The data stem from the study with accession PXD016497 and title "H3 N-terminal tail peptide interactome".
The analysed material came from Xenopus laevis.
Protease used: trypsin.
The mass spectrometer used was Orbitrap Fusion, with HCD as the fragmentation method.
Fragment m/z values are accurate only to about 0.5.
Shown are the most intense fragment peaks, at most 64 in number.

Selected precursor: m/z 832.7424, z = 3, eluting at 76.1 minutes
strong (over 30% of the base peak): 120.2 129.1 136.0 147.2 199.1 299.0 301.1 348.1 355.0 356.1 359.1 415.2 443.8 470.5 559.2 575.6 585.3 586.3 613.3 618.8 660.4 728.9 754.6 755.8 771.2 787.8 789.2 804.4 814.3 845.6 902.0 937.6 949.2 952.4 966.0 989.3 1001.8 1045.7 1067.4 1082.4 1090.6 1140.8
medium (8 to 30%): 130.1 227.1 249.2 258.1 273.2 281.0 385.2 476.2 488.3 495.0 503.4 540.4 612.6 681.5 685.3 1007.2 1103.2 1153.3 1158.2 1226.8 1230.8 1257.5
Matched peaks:
147.2  y1
488.3  y4
681.5  y11²⁺
845.6  y14²⁺
902.0  y15²⁺
937.6  y16²⁺
1001.8  y17²⁺
495.0  b4
1007.2  b9
755.8  b13²⁺
129.1  y1-H2O
789.2  y13²⁺ or y20³⁺
120.2  immonium F
Candidates:
* MSFEQAILSQNEMKEEINNLK 99%
Mods: none | Formula: C106H174N28O37S2 | Calculated monoisotopic mass: 2495.2036 Da | Measured neutral mass: 2495.205 Da | Order taken from the database: M1-E4, L8-S9, N11-M13, K14-I17, N18-L20